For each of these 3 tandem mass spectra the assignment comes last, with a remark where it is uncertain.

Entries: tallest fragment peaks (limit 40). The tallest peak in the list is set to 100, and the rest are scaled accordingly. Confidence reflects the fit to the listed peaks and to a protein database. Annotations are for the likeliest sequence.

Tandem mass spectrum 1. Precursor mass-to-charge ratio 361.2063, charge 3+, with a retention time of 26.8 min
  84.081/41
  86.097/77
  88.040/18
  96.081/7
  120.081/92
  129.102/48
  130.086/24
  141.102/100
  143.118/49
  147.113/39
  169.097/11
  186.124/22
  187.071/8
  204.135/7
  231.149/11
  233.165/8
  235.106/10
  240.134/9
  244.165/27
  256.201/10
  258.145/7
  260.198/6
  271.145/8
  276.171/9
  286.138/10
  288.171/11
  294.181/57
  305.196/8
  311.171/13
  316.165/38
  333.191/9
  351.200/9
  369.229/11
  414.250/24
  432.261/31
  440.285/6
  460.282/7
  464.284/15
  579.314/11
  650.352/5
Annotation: y1 +K at 147.11 | y2 +F at 294.18 | y3++ +I at 204.14 | y4 +G at 464.28 | y5 +D at 579.31 | y6 +A at 650.35 | b1 +[Carbamidomethyl]-K at 186.12 | b2 +F at 333.19 | b3 +V at 432.26 | y1-H2O at 129.10 | y1-NH3 at 130.09 | y2-H2O at 276.17 | b2-NH3 at 316.17 | b3-H2O at 414.25 | a2 at 305.20 | int AD at 187.07 | int VAD at 286.14 | immonium K-NH3 at 84.08 | immonium L/I at 86.10 | immonium D at 88.04 | immonium F at 120.08
Best hit: [Carbamidomethyl]-KFVADGIFK - more likely than not / K[Carbamidomethyl]FVADGIFK - less likely
Too few site-determining ions to place the modification firmly.

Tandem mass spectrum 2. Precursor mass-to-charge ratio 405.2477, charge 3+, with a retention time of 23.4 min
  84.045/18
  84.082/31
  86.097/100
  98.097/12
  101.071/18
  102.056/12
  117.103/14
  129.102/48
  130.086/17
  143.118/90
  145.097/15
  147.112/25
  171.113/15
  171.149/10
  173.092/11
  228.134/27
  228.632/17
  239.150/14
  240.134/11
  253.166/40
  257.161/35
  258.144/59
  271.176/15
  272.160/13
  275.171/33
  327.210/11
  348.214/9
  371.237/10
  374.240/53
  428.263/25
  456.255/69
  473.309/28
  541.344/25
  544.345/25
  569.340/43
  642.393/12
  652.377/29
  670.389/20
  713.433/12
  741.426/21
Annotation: y1 +K at 147.11 | y2 +Q at 275.17 | y3 +V at 374.24 | y4 +V at 473.31 | y5 +A at 544.35 | b1 +[Carbamidomethyl]-I at 171.11 | b2 +R at 327.21 | b3 +E at 456.26 | b3++ at 228.63 | b4 +L at 569.34 | b5 +T at 670.39 | b6 +A at 741.43 | y1-H2O at 129.10 | y1-NH3 at 130.09 | y2-H2O at 257.16 | y2-NH3 at 258.14 | b5-H2O at 652.38 | a1 at 143.12 | a3 at 428.26 | a4 at 541.34 | a5 at 642.39 | a6 at 713.43 | int TA-CO at 145.10 | int TA at 173.09 | int VQ at 228.13 | int TAV at 272.16 | immonium E-H2O at 84.05 | immonium K-NH3 at 84.08 | immonium L/I at 86.10 | immonium Q at 101.07 | immonium E at 102.06
Best hit: [Carbamidomethyl]-IRELTAVVQK - highly likely
Chemical formula: C53H96N16O16; Matched intensity: 88%

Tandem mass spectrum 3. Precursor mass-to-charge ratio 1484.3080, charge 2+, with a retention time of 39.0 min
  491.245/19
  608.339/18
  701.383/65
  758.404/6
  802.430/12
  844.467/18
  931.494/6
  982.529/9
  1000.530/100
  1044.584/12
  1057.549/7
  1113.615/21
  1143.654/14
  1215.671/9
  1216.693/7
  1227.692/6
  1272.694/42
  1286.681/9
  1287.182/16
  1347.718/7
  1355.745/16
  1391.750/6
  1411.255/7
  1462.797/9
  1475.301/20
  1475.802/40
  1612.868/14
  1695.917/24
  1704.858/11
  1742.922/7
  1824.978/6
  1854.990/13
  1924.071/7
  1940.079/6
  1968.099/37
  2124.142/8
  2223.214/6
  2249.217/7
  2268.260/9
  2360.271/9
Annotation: y4 at 491.25 | y6 +PI at 701.38 | y7 +T at 802.43 | y9 +PT at 1000.53 | y10 +L at 1113.62 | y12 +EI at 1355.75 | y15 +PKD at 1695.92 | y19 at 2124.14 | y20 +V at 2223.21 | y21 +H at 2360.27 | y23++ +PD at 1286.68 | y25++ +PL at 1391.75 | b5 at 608.34 | b7 +HV at 844.47 | b8 +S at 931.49 | b9 +I at 1044.58 | b10 +V at 1143.65 | b11 +E at 1272.69 | b14 +PKD at 1612.87 | b16 +EI at 1854.99 | b25++ at 1411.26 | y9-H2O at 982.53 | b20-H2O at 2249.22 | parent-H2O++ at 1475.30 | parent-NH3++ at 1475.80 | y23++ isotope at 1287.18
Best hit: K[Carbamidomethyl]PLPDHVSIVEPKDEILPTTPISEQK - more likely than not / [Carbamidomethyl]-KPLPDHVSIVEPKDEILPTTPISEQK - less likely
Too few site-determining ions to place the modification firmly.

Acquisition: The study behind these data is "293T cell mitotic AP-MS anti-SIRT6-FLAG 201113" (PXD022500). Organism of origin: Homo sapiens. Digestion enzyme: trypsin. Which instrument and fragmentation? Q Exactive HF and HCD.